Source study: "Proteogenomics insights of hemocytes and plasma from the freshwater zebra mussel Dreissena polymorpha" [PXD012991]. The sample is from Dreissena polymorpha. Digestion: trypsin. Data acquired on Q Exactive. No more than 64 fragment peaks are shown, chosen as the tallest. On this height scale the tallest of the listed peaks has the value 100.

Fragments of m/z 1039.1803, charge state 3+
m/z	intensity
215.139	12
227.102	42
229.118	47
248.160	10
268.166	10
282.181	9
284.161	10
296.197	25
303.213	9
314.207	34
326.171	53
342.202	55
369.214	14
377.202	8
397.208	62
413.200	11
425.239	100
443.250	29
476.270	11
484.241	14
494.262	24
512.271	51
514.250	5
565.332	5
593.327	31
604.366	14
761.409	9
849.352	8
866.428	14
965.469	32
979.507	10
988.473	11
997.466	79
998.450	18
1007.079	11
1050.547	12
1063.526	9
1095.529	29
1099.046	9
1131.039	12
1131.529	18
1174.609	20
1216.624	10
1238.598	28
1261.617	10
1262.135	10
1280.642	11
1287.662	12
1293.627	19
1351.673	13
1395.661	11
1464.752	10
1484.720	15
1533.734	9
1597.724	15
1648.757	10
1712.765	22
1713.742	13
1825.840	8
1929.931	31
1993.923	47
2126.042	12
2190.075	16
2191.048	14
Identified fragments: 248.160 y2, 377.202 y3, 476.270 y4, 604.366 y5, 866.428 y7, 979.507 y8, 1050.547 y9, 1280.642 y11, 1395.661 y12, 1597.724 y14, 1712.765 y15, 1825.840 y16, 1993.923 y18, 997.466 y18++, 1095.529 y20++, 1131.039 y21++, 1293.627 y24++, 229.118 b2, 342.202 b3, 443.250 b4, 1533.734 y14-CH4SO, 1648.757 y15-CH4SO, 1929.931 y18-CH4SO, 965.469 y18-CH4SO++, 2126.042 y20-CH4SO, 1063.526 y20-CH4SO++, 1099.046 y21-CH4SO++, 425.239 b4-H2O, 512.271 b5-H2O, 314.207 a3, 215.139 IT internal, 227.102 PE internal, 268.166 VAP internal, 282.181 PAI internal, 326.171 PEV internal, 397.208 PEVA internal, 413.200 SPEV internal, 484.241 PAIDS internal, 494.262 PEVAP internal, 593.327 PEVAPV internal
Putative IDs:
1. [Acetyl]-SVITSPEVAPVPAIDSDDTEAIM[Oxidation]DKVETK	0.99
Protein match: H15 domain-containing protein (DPMN_015106, A0A9D4S571) | Protein positions: 2-30 | Protein's organism: Dreissena polymorpha